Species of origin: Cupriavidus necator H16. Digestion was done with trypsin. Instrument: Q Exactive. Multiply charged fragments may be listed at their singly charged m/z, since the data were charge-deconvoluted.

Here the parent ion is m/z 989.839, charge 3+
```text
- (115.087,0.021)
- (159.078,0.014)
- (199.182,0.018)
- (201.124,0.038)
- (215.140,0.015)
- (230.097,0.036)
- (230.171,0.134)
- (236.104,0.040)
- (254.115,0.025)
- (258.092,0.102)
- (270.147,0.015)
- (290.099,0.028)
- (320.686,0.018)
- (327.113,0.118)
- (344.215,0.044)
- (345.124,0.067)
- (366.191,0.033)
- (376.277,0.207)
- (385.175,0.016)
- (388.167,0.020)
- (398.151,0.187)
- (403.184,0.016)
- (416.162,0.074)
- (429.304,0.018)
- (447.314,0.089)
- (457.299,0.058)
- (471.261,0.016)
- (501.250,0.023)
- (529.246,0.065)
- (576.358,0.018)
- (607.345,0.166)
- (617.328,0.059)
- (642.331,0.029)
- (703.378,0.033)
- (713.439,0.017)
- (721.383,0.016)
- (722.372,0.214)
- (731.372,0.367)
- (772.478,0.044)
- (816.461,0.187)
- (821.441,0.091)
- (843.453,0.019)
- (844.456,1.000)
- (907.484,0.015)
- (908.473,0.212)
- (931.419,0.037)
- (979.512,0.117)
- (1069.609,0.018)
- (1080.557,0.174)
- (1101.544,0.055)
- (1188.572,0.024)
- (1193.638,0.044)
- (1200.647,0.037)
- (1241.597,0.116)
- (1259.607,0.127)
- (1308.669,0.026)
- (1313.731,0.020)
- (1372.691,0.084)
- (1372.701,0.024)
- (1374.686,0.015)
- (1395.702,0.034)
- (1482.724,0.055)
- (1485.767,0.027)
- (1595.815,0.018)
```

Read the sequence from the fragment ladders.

In neutral form, the 3+ precursor at m/z 989.839 has a mass of 2966.495 Da.

Here is the y series, read from the C-terminus and starting from water plus a proton (19.018):
y1 376.277: +357.259 = K(+229.16)
y2 447.314: +71.037 = A
y3 607.345: +160.031 = C(+57.02)
y4 722.372: +115.027 = tentatively D
y5 821.441: +99.069 = V
y6 908.473: +87.032 = S
y7 979.512: +71.039 = A
y8 1080.557: +101.045 = T
y9 1193.638: +113.081 = L/I
y10 1308.669: +115.031 = D
y11 1395.702: +87.033 = S
y12 1482.724: +87.022 = S
y13 1595.815: +113.091 = L/I
Subtract the last y ion from the whole peptide (MH+): 1371.69 = a gap (residues unknown)

b ladder, starting at 1.007 for a proton, read from the N-terminus:
b1 344.215: +343.208 = N with the terminal +229.16
b2 457.299: +113.084 = L/I
b3 617.328: +160.029 = C(+57.02)
b4 731.372: +114.044 = N
b5 844.456: +113.084 = L/I
b7 1101.544: +257.088 = possibly C(+57.02) + P, or E + Q
b8 1188.572: +87.028 = S
b9 1259.607: +71.035 = A
b10 1372.691: +113.084 = L/I
b11 1485.767: +113.076 = L/I

Together the steps give (tmt)-NLC(cam)NL[257.088]SALLSSDLTASV[115.027]C(cam)AK(tmt), with each open stretch written as its mass. L stands for leucine or isoleucine, which have the same mass.

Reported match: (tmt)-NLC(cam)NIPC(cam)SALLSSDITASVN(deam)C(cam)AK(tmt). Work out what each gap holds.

Gap 257.088 -> PC(cam) (257.083)
Gap 115.027 -> N(deam) (115.027)
Whole peptide: calculated 2966.492 Da, measured 2966.495.

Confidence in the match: 98%
Matched peaks: 159.08 -> internal SA | 201.12 -> internal LS | 215.14 -> internal IT | 230.10 -> internal PC(cam)-CO | 230.17 -> whole tag | 258.09 -> internal PC(cam) | 290.10 -> internal SSD | 327.11 -> internal PC(cam)S-H2O | 344.22 -> b1 | 345.12 -> internal PC(cam)S | 376.28 -> y1 | 388.17 -> internal LC(cam)N | 403.18 -> internal LSSD | 416.16 -> internal PC(cam)SA | 429.30 -> a2 | 447.31 -> y2 | 457.30 -> b2 | 501.25 -> internal LC(cam)NI | 529.25 -> internal PC(cam)SAL | 607.35 -> y3 | 617.33 -> b3 | 642.33 -> internal PC(cam)SALL | 703.38 -> a4 | 722.37 -> y4 | 731.37 -> b4 | 816.46 -> a5 | 821.44 -> y5 | 844.46 -> b5 | 908.47 -> y6 | 979.51 -> y7 | 1080.56 -> y8 | 1101.54 -> b7 | 1188.57 -> b8 | 1193.64 -> y9 | 1241.60 -> b9-H2O | 1259.61 -> b9 | 1308.67 -> y10 | 1372.69 -> b10 | 1395.70 -> y11 | 1482.72 -> y12 | 1485.77 -> b11 | 1595.82 -> y13